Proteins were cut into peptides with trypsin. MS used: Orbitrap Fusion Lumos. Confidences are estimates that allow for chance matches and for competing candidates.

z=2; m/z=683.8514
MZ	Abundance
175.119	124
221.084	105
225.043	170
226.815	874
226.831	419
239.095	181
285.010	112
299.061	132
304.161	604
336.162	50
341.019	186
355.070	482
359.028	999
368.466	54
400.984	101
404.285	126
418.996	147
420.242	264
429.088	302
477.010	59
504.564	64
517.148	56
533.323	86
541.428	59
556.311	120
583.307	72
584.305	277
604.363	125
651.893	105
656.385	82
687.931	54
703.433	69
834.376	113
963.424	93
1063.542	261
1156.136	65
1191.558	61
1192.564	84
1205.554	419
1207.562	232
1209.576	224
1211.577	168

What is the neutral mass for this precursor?
(m/z − 1.00728) × 2 = 1365.688 Da.

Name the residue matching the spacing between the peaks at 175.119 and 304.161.
Difference 129.042, in line with glutamate (E) (residue mass 129.043).

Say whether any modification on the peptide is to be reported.
Yes, namely a TMTpro tag on the N-terminus.

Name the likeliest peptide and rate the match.
(+304.21)-VEAVNMDER
Probability: 99%

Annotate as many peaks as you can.
mz,ion
304.16,y2
1063.54,b7
404.29,b1
604.36,b3
175.12,y1
834.38,y7
963.42,y8
533.32,b2
703.43,b4

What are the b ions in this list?
b1, b2, b3, b4 and b7.

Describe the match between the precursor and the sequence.
Expected m/z 683.8514; deviation 0.0 ppm.